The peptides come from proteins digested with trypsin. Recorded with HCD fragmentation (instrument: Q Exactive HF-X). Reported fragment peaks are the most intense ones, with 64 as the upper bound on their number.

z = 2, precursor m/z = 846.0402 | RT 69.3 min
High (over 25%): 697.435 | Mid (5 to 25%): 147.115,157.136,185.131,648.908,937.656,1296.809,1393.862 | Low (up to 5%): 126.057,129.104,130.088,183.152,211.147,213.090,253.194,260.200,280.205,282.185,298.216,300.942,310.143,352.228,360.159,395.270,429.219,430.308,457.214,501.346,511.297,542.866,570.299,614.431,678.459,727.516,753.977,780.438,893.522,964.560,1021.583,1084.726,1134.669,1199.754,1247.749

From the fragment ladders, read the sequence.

The precursor has m/z 846.0402 and charge 2+, which gives a neutral mass of 1690.066 Da.

We read the y series from the C-terminus, starting from water plus a proton (19.018):
y1 147.115: +128.097 = K
y2 260.200: +113.085 = L/I
y4 430.308: +170.108 = possibly A + V, or G + L/I (order not shown)
y5 501.346: +71.038 = A
y6 614.431: +113.085 = L/I
y7 727.516: +113.085 = L/I
y9 937.656: +210.140 = possibly L/I + P (order not shown)
y10 1084.726: +147.070 = F
y11 1199.754: +115.028 = D
y12 1296.809: +97.055 = P
y13 1393.862: +97.053 = P
Delta (MH+ - last y): 297.21 = a gap, not read here

We read the b series from the N-terminus, starting from a proton (1.007):
b2 185.131: +184.124 = possibly A + L/I (order not shown)
b3 298.216: +113.085 = L/I
b4 395.270: +97.054 = P
b 964.560: +569.290 = a gap, not read here

The steps fix [184.124 Da]LPPDF[210.140 Da]LLA[170.108 Da]LK, where a mass stands for residues that they leave open. Mass does not tell L from I, so L stands for either.

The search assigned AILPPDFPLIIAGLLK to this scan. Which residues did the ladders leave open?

AI accounts for the 184.124 gap (calc. 184.121).
PL accounts for the 210.140 gap (calc. 210.137).
GL accounts for the 170.108 gap (calc. 170.106).
Whole peptide: calculated 1690.043 Da, measured 1690.066.

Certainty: 99%
Peak assignments:
129.104 → y1-H2O
130.088 → y1-NH3
147.115 → y1
157.136 → a2
183.152 → int(LP-CO)
185.131 → b2
211.147 → int(LP)
213.090 → int(PD)
260.200 → y2
280.205 → b3-H2O
298.216 → b3
310.143 → int(PPD)
360.159 → int(PDF)
395.270 → b4
430.308 → y4
457.214 → int(PPDF)
501.346 → y5
542.866 → y10²⁺
570.299 → int(PDFPL)
614.431 → y6
648.908 → y12²⁺
697.435 → y13²⁺
727.516 → y7
753.977 → y14²⁺
937.656 → y9
964.560 → b9
1084.726 → y10
1199.754 → y11
1296.809 → y12
1393.862 → y13